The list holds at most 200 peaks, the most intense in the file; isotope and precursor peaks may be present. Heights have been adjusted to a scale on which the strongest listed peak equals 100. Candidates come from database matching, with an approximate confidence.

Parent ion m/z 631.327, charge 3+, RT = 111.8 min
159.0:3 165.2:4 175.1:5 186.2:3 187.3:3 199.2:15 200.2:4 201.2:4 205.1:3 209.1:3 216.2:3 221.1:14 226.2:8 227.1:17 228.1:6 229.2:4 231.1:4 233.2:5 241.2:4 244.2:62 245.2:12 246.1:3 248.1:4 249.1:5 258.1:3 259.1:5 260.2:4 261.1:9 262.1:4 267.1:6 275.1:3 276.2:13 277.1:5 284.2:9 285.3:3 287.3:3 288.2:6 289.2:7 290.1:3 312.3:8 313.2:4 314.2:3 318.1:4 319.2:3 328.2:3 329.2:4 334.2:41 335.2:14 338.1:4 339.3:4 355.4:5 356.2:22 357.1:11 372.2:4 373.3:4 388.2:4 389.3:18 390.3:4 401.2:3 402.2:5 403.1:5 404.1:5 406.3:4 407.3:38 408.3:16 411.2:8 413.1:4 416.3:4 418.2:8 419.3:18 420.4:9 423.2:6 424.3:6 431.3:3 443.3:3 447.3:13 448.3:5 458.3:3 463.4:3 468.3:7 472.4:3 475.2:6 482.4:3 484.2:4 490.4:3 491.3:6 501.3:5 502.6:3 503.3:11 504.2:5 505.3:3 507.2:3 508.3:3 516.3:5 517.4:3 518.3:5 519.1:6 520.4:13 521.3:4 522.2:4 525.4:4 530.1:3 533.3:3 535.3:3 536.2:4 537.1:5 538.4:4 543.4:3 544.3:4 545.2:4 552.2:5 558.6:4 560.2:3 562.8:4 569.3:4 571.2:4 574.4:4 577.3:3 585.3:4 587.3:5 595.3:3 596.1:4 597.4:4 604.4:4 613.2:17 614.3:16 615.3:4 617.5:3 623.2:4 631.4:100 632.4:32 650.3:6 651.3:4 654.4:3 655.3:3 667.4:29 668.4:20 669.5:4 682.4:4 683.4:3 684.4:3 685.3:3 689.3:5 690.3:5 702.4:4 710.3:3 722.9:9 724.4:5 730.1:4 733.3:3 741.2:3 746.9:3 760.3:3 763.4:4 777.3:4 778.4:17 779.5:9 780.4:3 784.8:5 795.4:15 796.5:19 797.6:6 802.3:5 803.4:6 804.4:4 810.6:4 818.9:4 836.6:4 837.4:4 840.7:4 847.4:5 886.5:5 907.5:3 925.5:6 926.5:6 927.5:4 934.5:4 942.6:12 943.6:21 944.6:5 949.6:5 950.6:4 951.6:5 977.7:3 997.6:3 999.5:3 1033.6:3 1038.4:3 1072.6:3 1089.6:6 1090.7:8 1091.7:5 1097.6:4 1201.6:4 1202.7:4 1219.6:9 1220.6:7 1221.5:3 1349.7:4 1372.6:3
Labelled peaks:
* 244.2 = y_2
* 407.3 = y_3
* 520.4 = y_4
* 667.4 = y_5
* 795.4 = y_6
* 942.6 = y_7
* 1089.6 = y_8
* 722.9 = y_11²⁺
* 221.1 = b_2
* 334.2 = b_3
* 447.3 = b_4
* 544.3 = b_5
* 802.3 = b_7
* 949.6 = b_8
* 226.2 = y_2-H2O
* 389.3 = y_3-H2O
* 925.5 = y_7-NH3
* 419.3 = a_4
* 390.3 = y_3-H2O 13C
* 448.3 = b_4 13C
* 521.3 = y_4 13C
Proposed sequence: YGLIPEEFFQFLYPK isolated at M+1 - fairly confident
Formula: C96H131N17O23
Theoretical neutral mass: 1889.9604 Da
Bonds covered: 11 of 14
Residues the ladder does not order: Y1-G2, P14-K15

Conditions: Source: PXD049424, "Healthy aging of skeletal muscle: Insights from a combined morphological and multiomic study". Species: Homo sapiens. The sample: material: skeletal muscle biopsy; clinical group: healthy (no neuromuscular disorder); extract: whole tissue protein lysate, tryptic digest. The digestion used trypsin. Instrument and fragmentation method: Orbitrap Fusion Lumos, HCD. Low-resolution MS/MS; allow 0.5 m/z on fragment masses.